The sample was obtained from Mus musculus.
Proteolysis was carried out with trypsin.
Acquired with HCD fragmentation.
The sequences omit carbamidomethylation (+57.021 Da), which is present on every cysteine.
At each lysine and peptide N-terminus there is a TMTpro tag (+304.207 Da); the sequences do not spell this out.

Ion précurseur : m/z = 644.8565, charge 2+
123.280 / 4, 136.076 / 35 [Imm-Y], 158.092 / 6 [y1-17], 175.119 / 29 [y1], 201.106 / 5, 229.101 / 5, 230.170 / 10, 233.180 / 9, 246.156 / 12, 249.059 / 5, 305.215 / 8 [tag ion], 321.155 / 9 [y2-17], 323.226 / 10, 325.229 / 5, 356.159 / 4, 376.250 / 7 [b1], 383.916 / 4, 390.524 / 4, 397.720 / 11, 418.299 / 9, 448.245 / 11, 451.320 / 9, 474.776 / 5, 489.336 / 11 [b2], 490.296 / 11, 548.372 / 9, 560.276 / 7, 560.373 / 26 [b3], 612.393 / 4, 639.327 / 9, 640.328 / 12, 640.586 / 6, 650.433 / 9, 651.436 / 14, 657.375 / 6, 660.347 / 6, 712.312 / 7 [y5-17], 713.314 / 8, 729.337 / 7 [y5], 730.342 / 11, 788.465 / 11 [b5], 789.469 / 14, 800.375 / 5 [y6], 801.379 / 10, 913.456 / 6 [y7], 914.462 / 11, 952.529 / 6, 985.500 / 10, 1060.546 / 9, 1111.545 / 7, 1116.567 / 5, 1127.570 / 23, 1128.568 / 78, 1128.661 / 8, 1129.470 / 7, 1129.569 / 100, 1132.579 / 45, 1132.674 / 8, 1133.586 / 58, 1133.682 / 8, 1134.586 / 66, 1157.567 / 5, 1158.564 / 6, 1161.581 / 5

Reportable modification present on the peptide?
None to report.

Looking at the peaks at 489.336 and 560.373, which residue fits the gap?
The gap is 71.037, which matches alanine (A), residue mass 71.037.

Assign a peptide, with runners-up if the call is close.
{"ALAPMYYR": "98%"}

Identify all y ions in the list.
y1, y5, y6 and y7.

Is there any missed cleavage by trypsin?
Zero missed sites.